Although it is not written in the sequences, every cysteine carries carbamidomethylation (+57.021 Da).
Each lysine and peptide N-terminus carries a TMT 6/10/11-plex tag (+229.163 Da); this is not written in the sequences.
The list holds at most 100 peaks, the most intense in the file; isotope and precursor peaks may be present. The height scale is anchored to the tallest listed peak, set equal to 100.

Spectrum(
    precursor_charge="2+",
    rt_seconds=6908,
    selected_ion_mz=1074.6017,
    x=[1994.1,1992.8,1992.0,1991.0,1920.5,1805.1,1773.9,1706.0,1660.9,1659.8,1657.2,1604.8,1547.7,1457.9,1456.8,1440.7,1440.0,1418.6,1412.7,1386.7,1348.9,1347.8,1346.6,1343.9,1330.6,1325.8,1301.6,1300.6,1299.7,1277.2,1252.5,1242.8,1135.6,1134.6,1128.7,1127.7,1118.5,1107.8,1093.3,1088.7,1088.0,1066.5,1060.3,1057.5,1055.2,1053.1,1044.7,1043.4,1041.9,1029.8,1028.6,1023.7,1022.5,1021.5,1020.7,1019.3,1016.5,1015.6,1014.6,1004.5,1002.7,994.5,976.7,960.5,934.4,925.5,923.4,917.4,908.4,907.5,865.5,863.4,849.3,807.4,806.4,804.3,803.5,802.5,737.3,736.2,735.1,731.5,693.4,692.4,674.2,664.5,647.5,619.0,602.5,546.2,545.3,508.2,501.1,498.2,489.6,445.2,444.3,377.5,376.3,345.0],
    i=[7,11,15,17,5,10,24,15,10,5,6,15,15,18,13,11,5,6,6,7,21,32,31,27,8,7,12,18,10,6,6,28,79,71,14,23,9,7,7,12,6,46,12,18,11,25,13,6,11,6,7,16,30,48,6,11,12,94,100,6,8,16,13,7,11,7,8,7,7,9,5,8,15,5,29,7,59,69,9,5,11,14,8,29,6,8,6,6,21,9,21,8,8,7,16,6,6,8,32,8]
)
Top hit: DVTFNTNLPDAEILK
Reliability: high, 99%
Mods: only the fixed ones; Molecular formula: C91[13C]8H160N20[15N]2O30; Backbone bonds with an ion: 13 of 14; Protein: Mitogen-activated protein kinase kinase kinase 20 (MAP3K20, Q9NYL2); Protein positions: 475-489; Taxon: Homo sapiens
Peak assignments:
- 376.3: y1
- 444.3: b2
- 489.6: y2
- 545.3: b3
- 546.2: b3 M+1
- 602.5: y3
- 664.5: a4
- 674.2: b4-H2O
- 692.4: b4
- 693.4: b4 M+1
- 731.5: y4
- 802.5: y5
- 806.4: b5
- 807.4: b5 M+1
- 907.5: b6
- 908.4: b6 M+1
- 917.4: y6
- 1004.5: b7-NH3
- 1014.6: y7
- 1021.5: b7
- 1022.5: b7 M+1
- 1066.5: parent-NH3++
- 1127.7: y8
- 1128.7: y8 M+1
- 1134.6: b8
- 1325.8: y10-NH3
- 1346.6: b10
- 1456.8: y11
- 1659.8: b13

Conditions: The origin of the sample is Homo sapiens. Experimental condition: fraction: 2. Proteins were cut into peptides with trypsin. MS/MS on Orbitrap Fusion Lumos, fragmentation by CID. Low-resolution MS/MS; allow 0.5 m/z on fragment masses.